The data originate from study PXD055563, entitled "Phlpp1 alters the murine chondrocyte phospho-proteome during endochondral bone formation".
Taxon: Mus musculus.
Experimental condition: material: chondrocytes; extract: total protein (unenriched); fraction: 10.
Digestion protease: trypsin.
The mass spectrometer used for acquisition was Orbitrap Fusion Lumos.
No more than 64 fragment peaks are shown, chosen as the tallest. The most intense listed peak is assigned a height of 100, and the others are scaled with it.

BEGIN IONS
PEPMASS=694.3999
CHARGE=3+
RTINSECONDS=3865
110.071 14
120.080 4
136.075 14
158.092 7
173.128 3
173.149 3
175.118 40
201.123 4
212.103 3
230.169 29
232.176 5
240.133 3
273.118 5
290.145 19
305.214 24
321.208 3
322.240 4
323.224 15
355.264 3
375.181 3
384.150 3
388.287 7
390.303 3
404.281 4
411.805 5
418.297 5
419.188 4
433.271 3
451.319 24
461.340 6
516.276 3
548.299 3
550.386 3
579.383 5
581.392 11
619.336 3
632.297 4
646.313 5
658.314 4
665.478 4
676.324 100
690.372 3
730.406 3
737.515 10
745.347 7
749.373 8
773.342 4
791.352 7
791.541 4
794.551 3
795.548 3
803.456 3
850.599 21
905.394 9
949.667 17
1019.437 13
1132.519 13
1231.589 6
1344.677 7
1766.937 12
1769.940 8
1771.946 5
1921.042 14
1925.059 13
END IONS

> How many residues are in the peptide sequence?
14 residues.

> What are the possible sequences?
(+304.21)-K(+304.21)LVINGGN(+0.98)GTVEDR
Estimated confidence: 0.99

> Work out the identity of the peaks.
676.324 [y6], 175.118 [y1], 305.214 [whole tag], 850.599 [b2], 290.145 [y2], 949.667 [b3], 1019.437 [y10], 1132.519 [y11], 737.515 [b1], 905.394 [y9], 158.092 [y1-17], 1344.677 [y13], 791.352 [y7], 1231.589 [y12], 273.118 [y2-17], 773.342 [y7-18], 419.188 [y3], 658.314 [y6-18], 201.123 [int. TV], 173.128 [int. TV-28]

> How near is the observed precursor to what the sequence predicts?
Theoretical m/z = 694.3997, thus error = +0.2 ppm.